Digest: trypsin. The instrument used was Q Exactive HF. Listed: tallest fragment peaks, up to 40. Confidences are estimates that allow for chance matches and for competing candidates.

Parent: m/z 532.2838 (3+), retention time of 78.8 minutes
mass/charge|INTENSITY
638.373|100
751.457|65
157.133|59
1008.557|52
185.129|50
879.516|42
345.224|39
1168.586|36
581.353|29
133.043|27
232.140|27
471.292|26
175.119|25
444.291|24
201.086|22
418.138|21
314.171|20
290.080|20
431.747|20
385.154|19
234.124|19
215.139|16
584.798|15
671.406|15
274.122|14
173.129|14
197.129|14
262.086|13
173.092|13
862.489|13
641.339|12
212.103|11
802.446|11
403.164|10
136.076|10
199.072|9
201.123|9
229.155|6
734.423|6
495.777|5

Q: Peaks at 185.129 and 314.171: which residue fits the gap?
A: For a gap of 129.042, the match is glutamate (E), with residue mass 129.043.

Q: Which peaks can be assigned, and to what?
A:
  133.043 imm. C(cam)
  157.133 a_2
  173.092 int AE-CO
  175.119 y_1
  185.129 b_2
  201.086 int AE
  232.140 y_2
  262.086 int C[Carbamidomethyl]E-CO
  274.122 int LC[Carbamidomethyl]
  290.080 int C[Carbamidomethyl]E
  314.171 b_3
  345.224 y_3
  385.154 int ELC[Carbamidomethyl]-H2O
  403.164 int ELC[Carbamidomethyl]
  418.138 int C[Carbamidomethyl]EQ
  431.747 y_8-NH3++
  444.291 y_4
  495.777 y_9-H2O++
  581.353 y_5
  584.798 y_10++
  638.373 y_6
  641.339 y_11++
  734.423 y_7-NH3
  751.457 y_7
  862.489 y_8-NH3
  879.516 y_8
  1008.557 y_9
  1168.586 y_10

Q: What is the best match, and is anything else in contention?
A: LAELC[Carbamidomethyl]EQLGHVLGR, confident, 99%